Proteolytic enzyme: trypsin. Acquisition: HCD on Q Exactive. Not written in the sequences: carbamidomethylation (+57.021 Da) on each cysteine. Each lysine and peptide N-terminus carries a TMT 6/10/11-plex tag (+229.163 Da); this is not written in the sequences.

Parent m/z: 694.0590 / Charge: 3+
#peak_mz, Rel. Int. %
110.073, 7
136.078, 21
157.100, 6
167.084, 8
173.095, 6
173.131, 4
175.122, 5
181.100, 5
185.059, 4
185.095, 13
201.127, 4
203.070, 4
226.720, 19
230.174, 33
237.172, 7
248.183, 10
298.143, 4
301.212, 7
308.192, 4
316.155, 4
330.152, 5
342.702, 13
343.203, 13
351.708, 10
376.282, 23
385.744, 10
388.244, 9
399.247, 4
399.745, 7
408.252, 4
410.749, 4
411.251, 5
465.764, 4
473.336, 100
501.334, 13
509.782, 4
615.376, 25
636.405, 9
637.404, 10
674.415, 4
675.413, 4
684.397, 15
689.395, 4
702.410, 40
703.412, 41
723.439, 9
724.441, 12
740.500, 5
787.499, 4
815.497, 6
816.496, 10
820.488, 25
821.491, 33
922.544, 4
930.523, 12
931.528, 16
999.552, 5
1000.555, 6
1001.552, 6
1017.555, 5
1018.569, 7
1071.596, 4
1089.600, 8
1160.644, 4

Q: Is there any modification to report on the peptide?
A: No, there is none to report.

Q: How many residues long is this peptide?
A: The peptide is 16 residues long.

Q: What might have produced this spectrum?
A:
1) ASINSIDSAATPSYPK (99%)

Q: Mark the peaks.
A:
473.34  y2
702.41  b5
230.17  intact tag
615.38  b4
820.49  y5
376.28  y1
136.08  imm. Y
684.40  b5-H2O
501.33  b3
185.10  int. PS
930.52  b7
723.44  y4
388.24  b2
636.41  y3
167.08  int. PS-H2O
301.21  b1
237.17  y2^2
173.10  int. AT
1001.55  b8-H2O iso2
1000.56  b8-H2O iso1
815.50  b6
157.10  int. PS-CO
1017.56  b8
999.55  b8-H2O
185.06  int. DS-H2O
203.07  int. DS
674.42  a5
173.13  int. SI-CO
316.16  int. SID
410.75  y5^2
787.50  a6
201.13  int. SI
298.14  int. SID-H2O